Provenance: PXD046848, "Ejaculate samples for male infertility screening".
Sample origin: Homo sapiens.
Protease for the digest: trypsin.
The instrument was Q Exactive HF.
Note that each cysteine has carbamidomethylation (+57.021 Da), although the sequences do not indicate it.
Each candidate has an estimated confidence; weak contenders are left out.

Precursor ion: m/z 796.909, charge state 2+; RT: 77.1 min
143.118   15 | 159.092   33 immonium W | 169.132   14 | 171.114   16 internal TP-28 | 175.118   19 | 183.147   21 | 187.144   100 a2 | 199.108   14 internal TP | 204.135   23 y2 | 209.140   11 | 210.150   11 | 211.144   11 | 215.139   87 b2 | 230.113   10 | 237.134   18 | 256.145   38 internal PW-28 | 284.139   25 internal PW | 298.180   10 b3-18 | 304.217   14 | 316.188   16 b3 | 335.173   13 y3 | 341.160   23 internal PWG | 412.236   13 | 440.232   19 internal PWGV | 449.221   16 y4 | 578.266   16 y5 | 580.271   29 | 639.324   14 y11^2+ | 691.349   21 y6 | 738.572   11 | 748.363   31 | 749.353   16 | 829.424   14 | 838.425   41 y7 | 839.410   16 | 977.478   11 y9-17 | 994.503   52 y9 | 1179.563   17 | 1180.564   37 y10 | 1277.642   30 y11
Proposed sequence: TLTPWGVFLENMGK - 99%
Modified residues: none; Calculated mass: 1591.8069 Da; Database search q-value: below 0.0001; Protein: Contactin-associated protein-like 2 (CNTNAP2, Q9UHC6); Position in protein: 829-842; Residues whose order the peaks leave open: T1-L2, G6-V7, G13-K14